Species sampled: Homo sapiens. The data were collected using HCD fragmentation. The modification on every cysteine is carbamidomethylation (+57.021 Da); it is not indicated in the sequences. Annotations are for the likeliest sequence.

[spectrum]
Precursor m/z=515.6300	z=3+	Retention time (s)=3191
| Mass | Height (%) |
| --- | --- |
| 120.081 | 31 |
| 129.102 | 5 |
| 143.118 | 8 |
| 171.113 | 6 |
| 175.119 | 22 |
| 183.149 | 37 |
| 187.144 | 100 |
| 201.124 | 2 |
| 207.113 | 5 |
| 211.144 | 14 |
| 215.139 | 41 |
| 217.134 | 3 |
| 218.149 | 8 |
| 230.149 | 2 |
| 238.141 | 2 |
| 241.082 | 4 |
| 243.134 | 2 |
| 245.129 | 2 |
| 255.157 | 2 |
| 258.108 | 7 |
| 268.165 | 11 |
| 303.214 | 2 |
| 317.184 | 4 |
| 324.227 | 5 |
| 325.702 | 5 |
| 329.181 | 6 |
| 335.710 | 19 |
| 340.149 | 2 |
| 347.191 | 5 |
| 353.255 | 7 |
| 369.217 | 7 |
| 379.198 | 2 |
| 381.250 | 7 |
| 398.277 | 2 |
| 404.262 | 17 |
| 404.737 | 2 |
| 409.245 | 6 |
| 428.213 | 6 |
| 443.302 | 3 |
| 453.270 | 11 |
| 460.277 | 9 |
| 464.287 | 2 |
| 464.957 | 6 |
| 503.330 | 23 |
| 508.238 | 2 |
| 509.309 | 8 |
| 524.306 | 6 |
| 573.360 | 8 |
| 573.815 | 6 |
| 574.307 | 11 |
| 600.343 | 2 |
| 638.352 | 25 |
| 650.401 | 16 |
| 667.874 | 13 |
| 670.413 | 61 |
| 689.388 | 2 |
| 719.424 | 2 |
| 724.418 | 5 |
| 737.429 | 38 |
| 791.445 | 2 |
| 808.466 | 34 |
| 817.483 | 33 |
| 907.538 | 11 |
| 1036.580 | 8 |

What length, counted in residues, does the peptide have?
A total of 14 residues.

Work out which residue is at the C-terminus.
The residue is arginine (R).

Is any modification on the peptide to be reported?
Negative.

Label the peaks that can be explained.
immonium F = 120.081; internal LG-CO = 143.118; internal LG = 171.113; y1+ = 175.119; a2+ = 183.149; internal VT = 201.124; b2+ = 211.144; internal TK = 230.149; internal QE = 258.108; b3+ = 268.165; y2+ = 303.214; y5++ = 325.702; a4+ = 353.255; y6++ = 369.217; b4+ = 381.250; y3+ = 404.262; y7++ = 404.737; internal GLQE = 428.213; y4+ = 503.330; b5+ = 509.309; y10-H2O++ = 573.815; y10-NH3++ = 574.307; b6+ = 638.352; y5+ = 650.401; y12++ = 667.874; y6-H2O+ = 719.424; y13++ = 724.418; y8+ = 907.538; y9+ = 1036.580

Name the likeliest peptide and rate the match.
1) PLGLQEVASFVTKR, probability 0.99

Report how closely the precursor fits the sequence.
The expected m/z is 515.6314, making the error -2.6 ppm.

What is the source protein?
Thiamine-triphosphatase (THTPA, Q9BU02), residues 112 to 125.

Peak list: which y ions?
y1, y2, y3, y4, y5, y6, y7, y8, y9, y12 and y13.

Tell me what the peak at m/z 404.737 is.
The identity of the m/z 404.737 peak is y7++: the last 7 residues (ASFVTKR), charge 2+.